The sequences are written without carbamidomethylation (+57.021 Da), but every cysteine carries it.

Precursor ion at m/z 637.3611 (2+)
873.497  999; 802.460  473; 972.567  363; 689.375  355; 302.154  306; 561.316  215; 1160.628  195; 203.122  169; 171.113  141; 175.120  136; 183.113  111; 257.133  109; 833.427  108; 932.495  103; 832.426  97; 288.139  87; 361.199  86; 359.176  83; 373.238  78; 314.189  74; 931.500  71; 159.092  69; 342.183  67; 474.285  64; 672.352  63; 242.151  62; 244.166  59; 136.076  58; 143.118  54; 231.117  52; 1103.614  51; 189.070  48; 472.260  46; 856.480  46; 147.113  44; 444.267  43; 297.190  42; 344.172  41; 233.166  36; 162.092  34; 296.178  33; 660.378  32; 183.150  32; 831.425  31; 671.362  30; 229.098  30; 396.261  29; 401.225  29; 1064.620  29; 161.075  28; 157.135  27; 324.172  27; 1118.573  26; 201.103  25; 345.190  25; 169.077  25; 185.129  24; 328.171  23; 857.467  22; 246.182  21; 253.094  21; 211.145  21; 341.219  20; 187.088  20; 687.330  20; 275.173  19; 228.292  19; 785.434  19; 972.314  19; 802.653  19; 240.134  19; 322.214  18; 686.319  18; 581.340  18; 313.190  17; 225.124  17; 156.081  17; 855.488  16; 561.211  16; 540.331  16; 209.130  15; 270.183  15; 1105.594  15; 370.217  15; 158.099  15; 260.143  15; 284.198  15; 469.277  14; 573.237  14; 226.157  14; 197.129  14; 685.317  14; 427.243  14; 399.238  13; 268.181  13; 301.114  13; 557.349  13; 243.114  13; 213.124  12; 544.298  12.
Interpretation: LGMVALQSLWR, probability 99%
Molecular formula: C58H96N16O14S; Theoretical neutral mass: 1272.7013 Da; Precursor mass error: +5.0 ppm; Intensity explained: 68%; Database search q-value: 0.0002; Protein's organism: Bombyx mori; Neutral mass: 1272.708 Da; Stretches of unproven order: none
Peaks accounted for:
a2+	143.12
int. AL-CO	157.14
Imm-W	159.09
int. GM-CO	161.08
b2+	171.11
y1+	175.12
int. AL	185.13
int. GM	189.07
int. MV-CO	203.12
int. MV	231.12
int. LQ	242.15
int. VAL	284.20
int. GMV	288.14
b3+	302.15
int. ALQ	313.19
y2-NH3+	344.17
y5++	345.19
int. GMVA	359.18
y2+	361.20
b4+	401.23
a5+	444.27
b5+	472.26
y3+	474.29
y4+	561.32
y5-H2O+	671.36
y5-NH3+	672.35
y5+	689.38
y6-NH3+	785.43
y6+	802.46
y7-H2O+	855.49
y7+	873.50
y8+	972.57
y9+	1103.61
y10+	1160.63

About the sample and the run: Taxonomy: Bombyx mori. Recorded for this sample: material: whole animal; time: pupa, day 3 post-pupation; stage: pupa. Enzymatic digestion was performed using trypsin. The fragmentation method was HCD, and the measurements were made on Orbitrap Exploris 480.